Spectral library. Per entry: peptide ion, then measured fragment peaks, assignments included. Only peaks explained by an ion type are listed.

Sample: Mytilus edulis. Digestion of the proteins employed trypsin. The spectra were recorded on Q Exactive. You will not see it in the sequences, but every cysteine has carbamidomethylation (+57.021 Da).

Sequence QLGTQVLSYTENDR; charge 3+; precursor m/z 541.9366
<peaks>
136.075; 48.97 = immonium Y
173.128; 13.53 = internal LS-CO
175.118; 34.59 = y1
183.112; 8.28 = internal LS-H2O
201.123; 11.00 = internal LS
214.154; 8.97 = a2
225.122; 9.03 = b2-NH3
242.148; 8.50 = b2
382.207; 15.52 = b4-H2O
383.189; 11.36 = b4-NH3
387.161; 11.19 = y3-NH3
400.219; 10.19 = b4
404.187; 24.50 = y3
510.266; 36.25 = b5-H2O
528.276; 26.00 = b5
533.230; 31.27 = y4
609.335; 24.67 = b6-H2O
627.345; 15.56 = b6
634.277; 66.55 = y5
797.341; 41.58 = y6
866.361; 18.52 = y7-H2O
884.372; 100.00 = y7
997.459; 18.64 = y8
</peaks>
Match probability: 99%

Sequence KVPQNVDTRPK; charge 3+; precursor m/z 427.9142
<peaks>
101.071; 6.33 = immonium Q
112.087; 5.87 = immonium R-NH3
129.102; 100.00 = y1-H2O
130.087; 27.69 = y1-NH3
147.113; 24.29 = y1
244.166; 6.55 = y2
340.162; 8.19 = internal PQN
470.748; 5.83 = y8-NH3++
501.317; 18.70 = y4
616.344; 19.24 = y5
829.455; 10.81 = y7
</peaks>
Match probability: 99%

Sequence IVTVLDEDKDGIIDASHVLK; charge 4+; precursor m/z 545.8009
<peaks>
173.128; 100.00 = internal VT-CO
183.112; 11.22 = internal VT-H2O
185.164; 74.90 = a2
201.123; 37.67 = internal VT
213.159; 24.83 = b2
229.117; 12.71 = internal LD
244.128; 8.84 = internal DK
260.196; 13.45 = y2
296.195; 7.32 = b3-H2O
314.204; 7.60 = b3
324.165; 7.47 = internal SHV
359.264; 10.16 = y3
395.201; 8.76 = internal ASHV
411.163; 16.06 = internal DASH
496.322; 11.25 = y4
583.352; 16.05 = y5
654.392; 26.78 = y6
769.417; 54.05 = y7
827.916; 15.71 = y15++
828.414; 18.54 = y15++ iso1
882.502; 41.33 = y8
884.461; 27.10 = y16++
1052.608; 21.58 = y10
1167.626; 25.27 = y11
</peaks>
Match probability: 99%

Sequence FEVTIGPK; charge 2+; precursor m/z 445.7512
<peaks>
70.065; 23.71 = immonium P
72.081; 36.01 = immonium V
74.060; 17.13 = immonium T
84.044; 13.72 = immonium E-H2O
84.081; 23.34 = immonium K-NH3
86.096; 88.96 = immonium L/I
102.055; 9.25 = immonium E
120.080; 100.00 = immonium F
129.102; 26.20 = y1-H2O
130.086; 11.53 = y1-NH3
147.112; 18.23 = y1
173.127; 18.30 = internal VT-CO
183.112; 4.91 = internal VT-H2O
201.122; 7.34 = internal VT
244.164; 7.04 = y2
249.122; 16.85 = a2
277.117; 7.17 = b2
301.185; 16.33 = y3
414.268; 4.62 = y4
515.316; 6.01 = y5
614.386; 15.22 = y6
743.424; 5.05 = y7
</peaks>
Match probability: 99%

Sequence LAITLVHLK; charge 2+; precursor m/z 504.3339
<peaks>
72.081; 15.04 = immonium V
74.060; 7.30 = immonium T
84.081; 12.55 = immonium K-NH3
86.097; 100.00 = immonium L/I
110.071; 16.46 = immonium H
129.102; 12.41 = y1-H2O
130.086; 4.47 = y1-NH3
147.112; 6.40 = y1
157.133; 14.07 = a2
185.128; 11.98 = b2
187.143; 12.19 = internal IT-CO
197.128; 4.26 = internal IT-H2O
215.138; 6.23 = internal IT
251.149; 5.36 = internal HL
350.216; 4.10 = internal LVH
397.254; 7.96 = y3
609.408; 4.84 = y5
710.453; 15.33 = y6
823.537; 6.68 = y7
</peaks>
Match probability: 99%